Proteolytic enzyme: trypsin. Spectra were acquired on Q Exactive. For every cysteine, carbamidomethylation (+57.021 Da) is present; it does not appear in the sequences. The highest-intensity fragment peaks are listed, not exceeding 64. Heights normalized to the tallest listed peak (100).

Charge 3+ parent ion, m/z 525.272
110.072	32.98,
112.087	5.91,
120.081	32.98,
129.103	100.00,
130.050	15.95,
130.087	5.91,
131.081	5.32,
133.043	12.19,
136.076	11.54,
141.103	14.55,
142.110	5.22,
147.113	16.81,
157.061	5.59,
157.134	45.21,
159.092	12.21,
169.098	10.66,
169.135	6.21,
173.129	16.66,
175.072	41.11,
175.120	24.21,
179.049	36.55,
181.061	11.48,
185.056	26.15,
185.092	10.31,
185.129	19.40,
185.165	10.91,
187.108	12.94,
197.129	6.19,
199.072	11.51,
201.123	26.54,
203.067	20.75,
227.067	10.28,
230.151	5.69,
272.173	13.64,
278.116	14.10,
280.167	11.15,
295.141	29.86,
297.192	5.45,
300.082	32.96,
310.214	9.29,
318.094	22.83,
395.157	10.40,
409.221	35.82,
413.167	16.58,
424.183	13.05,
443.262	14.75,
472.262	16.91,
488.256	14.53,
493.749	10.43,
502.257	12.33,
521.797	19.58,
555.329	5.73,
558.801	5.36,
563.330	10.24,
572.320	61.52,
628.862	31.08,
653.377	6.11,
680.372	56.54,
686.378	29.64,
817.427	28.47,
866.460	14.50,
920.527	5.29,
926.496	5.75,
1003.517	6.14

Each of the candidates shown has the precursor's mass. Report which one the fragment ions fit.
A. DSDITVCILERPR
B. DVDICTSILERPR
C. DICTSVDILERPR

It's A: DSDITVCILERPR. Compare the matched b and y ions: 9 for A, 2 for B and 2 for C.

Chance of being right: 0.99
Identified fragments:
* 112.087 = imm(R-NH3)
* 133.043 = imm(C(cam))
* 175.072 = a(2)
* 175.120 = y(1)
* 185.056 = b(2)-H2O
* 203.067 = b(2)
* 272.173 = y(2)
* 300.082 = b(3)-H2O
* 318.094 = b(3)
* 413.167 = b(4)-H2O
* 472.262 = y(7)²⁺
* 521.797 = y(8)²⁺
* 572.320 = y(9)²⁺
* 628.862 = y(10)²⁺
* 653.377 = y(5)-NH3
* 686.378 = y(11)²⁺
* 926.496 = y(7)-NH3